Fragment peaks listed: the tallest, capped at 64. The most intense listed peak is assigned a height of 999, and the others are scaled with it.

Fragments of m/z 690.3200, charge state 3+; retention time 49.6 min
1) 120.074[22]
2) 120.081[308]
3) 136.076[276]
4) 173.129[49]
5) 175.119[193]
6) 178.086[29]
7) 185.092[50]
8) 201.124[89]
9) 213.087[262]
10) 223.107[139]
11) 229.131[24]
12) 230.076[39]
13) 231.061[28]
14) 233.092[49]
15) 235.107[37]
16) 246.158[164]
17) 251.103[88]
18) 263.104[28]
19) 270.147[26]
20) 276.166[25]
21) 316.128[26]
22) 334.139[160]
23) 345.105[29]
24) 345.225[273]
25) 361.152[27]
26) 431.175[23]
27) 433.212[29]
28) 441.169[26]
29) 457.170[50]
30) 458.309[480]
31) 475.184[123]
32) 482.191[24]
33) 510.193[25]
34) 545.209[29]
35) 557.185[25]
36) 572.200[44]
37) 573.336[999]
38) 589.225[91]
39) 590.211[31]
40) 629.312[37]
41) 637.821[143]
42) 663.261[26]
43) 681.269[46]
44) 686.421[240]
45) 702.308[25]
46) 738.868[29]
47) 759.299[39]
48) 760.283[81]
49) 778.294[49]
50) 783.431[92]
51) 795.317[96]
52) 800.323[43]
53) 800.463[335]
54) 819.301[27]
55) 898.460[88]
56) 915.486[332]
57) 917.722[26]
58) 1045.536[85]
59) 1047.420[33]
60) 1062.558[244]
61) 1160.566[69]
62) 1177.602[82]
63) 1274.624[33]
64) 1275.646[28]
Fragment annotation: y1 +R (175.12), y2 +A (246.16), y3 +V (345.23), y4 +I (458.31), y5 +D (573.34), y6 +L (686.42), y7 +N (800.46), y8 +D (915.49), y9 +F (1062.56), y11++ +PD (637.82), b2 +YS (251.10), b6 (681.27), b7 +N (795.32), y2-NH3 (229.13), y7-NH3 (783.43), y8-NH3 (898.46), y9-NH3 (1045.54), y10-NH3 (1160.57), y11-NH3++ (629.31), b2-H2O (233.09), b3-H2O (334.14), b4-H2O (433.21), b6-H2O (663.26), b7-NH3 (778.29), a2 (223.11), int TV-CO (173.13), int PD-CO (185.09), int TV (201.12), int PD (213.09), int DN (230.08), int DD (231.06), int DF-CO (235.11), int DF (263.10), int DDN (345.11), int TVDD (431.18), int PDFD (475.18), int PDFDN (589.23), int PDFDNL (702.31), Imm-F (120.08), Imm-Y (136.08)
Possible sequences:
1) YSTVDDNPDFDNLDIVAR	very strong, 99%
PTMs: none | Chemical formula: C89H133N23O34 | Theoretical neutral mass: 2067.9385 Da | Error: -0.2 ppm | Cleavages seen: 12 of 17 | Protein match: Coiled-coil domain-containing protein 97 (CCDC97, Q96F63) | Order not fixed by the main ion series: Y1-S2, T3-D6, P8-D9

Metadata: Derived from Homo sapiens. Fragmentation method: HCD.